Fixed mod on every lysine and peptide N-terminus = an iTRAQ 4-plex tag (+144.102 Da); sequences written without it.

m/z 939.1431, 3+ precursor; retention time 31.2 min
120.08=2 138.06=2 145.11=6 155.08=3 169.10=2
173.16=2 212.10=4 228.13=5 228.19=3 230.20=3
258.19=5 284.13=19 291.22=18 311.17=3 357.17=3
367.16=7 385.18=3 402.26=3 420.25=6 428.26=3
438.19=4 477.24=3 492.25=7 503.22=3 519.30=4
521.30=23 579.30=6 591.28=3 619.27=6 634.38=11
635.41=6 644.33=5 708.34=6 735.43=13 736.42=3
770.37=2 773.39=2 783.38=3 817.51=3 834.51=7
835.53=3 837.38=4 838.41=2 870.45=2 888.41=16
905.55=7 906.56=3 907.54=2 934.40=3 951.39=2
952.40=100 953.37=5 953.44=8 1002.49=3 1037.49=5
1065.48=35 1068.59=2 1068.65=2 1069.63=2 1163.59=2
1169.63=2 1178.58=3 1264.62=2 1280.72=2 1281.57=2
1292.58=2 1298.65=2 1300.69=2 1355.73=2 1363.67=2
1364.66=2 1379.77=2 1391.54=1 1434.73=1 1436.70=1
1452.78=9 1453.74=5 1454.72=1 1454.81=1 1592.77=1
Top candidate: ISM[Oxidation]SEEDLLNAPGETYAVTLTEK, secure, 99%
Modified residues: oxidation on M3; Mass error: -0.5 ppm; Cleavages seen: 21 of 22; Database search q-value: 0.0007; Protein match: Plastocyanin (COLO4_26078, A0A1R3HZ20); Organism: Corchorus olitorius; Precursor neutral mass: 2814.407 Da; Order taken from the database: S2-M3
Fragment assignments:
155.08 → internal-PG
169.10 → internal-AP
228.13 → internal-LN
230.20 → a1
258.19 → b1
284.13 → internal-PGE
291.22 → y1
402.26 → y2-H2O
420.25 → y2
428.26 → b3-CH4SO
492.25 → b3
521.30 → y3
579.30 → b4
619.27 → internal-PGETYA
634.38 → y4
644.33 → b5-CH4SO
708.34 → b5
735.43 → y5
817.51 → y6-NH3
834.51 → y6
837.38 → b6
888.41 → b7-CH4SO
905.55 → y7
906.56 → y7 isotope
934.40 → b7-H2O
952.40 → b7
1037.49 → a8
1065.48 → b8
1068.59 → y8
1169.63 → y9
1178.58 → b9
1264.62 → a10
1280.72 → y10-H2O
1292.58 → b10
1298.65 → y10
1355.73 → y11
1363.67 → b11
1364.66 → b11 isotope
1434.73 → y12-H2O
1452.78 → y12

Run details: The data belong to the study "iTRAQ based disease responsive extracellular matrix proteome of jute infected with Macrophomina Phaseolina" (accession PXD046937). The specimen is from Corchorus olitorius. Experimental condition: run type: fraction series; material: seedling extracellular matrix; extract: CaCl2-extracted cell wall proteins; itraq mix: uninfected control (114), Macrophomina phaseolina infected 24 h (115), 48 h (116), 96 h (117); fraction: SCX fraction 6. The digest was prepared with trypsin. Note that the instrument was TripleTOF 6600.